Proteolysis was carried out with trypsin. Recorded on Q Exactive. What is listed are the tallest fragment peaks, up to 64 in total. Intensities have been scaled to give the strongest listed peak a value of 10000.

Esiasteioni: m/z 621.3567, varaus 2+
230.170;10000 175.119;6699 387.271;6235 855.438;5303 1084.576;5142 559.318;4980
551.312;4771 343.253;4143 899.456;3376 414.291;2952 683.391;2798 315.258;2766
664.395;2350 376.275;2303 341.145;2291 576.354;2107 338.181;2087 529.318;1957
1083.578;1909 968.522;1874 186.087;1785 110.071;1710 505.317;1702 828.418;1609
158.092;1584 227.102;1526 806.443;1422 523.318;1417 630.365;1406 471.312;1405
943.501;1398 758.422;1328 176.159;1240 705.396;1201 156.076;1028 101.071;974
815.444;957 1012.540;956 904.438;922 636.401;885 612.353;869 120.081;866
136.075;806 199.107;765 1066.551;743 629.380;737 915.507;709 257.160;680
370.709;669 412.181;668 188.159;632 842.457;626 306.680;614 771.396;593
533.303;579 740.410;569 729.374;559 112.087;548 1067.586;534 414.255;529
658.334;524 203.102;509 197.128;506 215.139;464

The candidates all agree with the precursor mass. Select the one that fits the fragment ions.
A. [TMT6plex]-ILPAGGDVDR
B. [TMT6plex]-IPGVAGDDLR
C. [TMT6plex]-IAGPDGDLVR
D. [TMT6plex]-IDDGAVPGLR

C, [TMT6plex]-IAGPDGDLVR. The b and y ion matches total 4 for A, 4 for B, 14 for C and 4 for D.

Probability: 0.99
Explained peaks:
112.087 imm R-NH3
158.092 y1-NH3
175.119 y1
230.170 intact tag
257.160 y2-NH3
315.258 a1
341.145 internal AGPD
343.253 b1
387.271 y3
414.291 b2
471.312 b3
559.318 y5
612.353 parent-H2O²⁺
683.391 b5
740.410 b6
771.396 y7
828.418 y8
855.438 b7
899.456 y9
968.522 b8
1067.586 b9